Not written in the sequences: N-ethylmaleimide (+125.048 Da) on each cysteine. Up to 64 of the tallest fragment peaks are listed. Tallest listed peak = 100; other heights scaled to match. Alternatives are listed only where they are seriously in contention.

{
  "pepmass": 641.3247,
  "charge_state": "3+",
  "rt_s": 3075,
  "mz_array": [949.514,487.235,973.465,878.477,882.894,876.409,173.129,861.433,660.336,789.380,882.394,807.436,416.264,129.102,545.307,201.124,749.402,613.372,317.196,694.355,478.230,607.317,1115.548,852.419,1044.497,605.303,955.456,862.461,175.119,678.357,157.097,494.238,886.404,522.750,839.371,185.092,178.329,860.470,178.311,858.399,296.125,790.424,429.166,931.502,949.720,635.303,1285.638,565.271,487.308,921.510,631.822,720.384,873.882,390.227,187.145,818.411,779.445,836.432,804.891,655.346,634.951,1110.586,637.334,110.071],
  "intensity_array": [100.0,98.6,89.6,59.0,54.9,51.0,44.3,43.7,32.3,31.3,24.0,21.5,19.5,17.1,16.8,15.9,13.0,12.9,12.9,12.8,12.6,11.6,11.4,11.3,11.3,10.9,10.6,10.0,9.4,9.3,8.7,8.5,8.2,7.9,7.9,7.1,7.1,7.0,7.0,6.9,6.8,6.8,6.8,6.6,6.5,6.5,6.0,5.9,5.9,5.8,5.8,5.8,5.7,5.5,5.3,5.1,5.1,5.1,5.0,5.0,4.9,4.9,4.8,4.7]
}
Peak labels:
175.119,y1 +R
317.196,y3 +AA
416.264,y4 +V
545.307,y5 +E
660.336,y6 +D
789.380,y7 +E
876.409,y8 +S
973.465,y9 +P
487.235,y9^2+
1044.497,y10 +A
522.750,y10^2+
1115.548,y11 +A
1285.638,y13 +GL
804.891,y16^2+ +ADH
861.433,y17^2+ +L
201.124,b2 +SI
637.334,b6
694.355,b7 +G
807.436,b8 +L
878.477,b9 +A
949.514,b10 +A
631.822,b13^2+ +PSE
858.399,y8-H2O
955.456,y9-H2O
478.230,y9-H2O^2+
852.419,y17-H2O^2+
860.470,b9-H2O
931.502,b10-H2O
173.129,a2
779.445,a8
157.097,int. PS-CO
185.092,int. PS
429.166,int. PSED
110.071,immonium H
Likeliest peptide: SILADHGLAAPSEDEVAAR
Match confidence: secure, 99%
Modifications: none
Chemical formula: C81H132N24O30
Order not shown by the fragments: S1-I2, A4-H6

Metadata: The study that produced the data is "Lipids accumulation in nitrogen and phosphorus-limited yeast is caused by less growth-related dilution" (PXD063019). The study's record names Yarrowia lipolytica and Rhodotorula toruloides. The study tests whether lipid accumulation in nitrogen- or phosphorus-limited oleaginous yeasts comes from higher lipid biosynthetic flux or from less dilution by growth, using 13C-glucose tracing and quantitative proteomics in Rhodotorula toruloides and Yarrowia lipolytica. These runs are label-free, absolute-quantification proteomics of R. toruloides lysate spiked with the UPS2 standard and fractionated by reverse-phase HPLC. Cryomilled cells lysed in SDS, reduced, NEM-alkylated, methanol-chloroform precipitated, UPS2 spiked, LysC/trypsin digested, medium-pH reverse-phase fractionated into 24 fractions; label-free DDA on nLC-1200 with Orbitrap Fusion Lumos, 90-min gradient. Recorded for this sample: strain: IFO0880; material: cells; method: label-free data-dependent acquisition, Orbitrap Fusion Lumos. Digestion enzyme: trypsin. Fragmentation was done with HCD.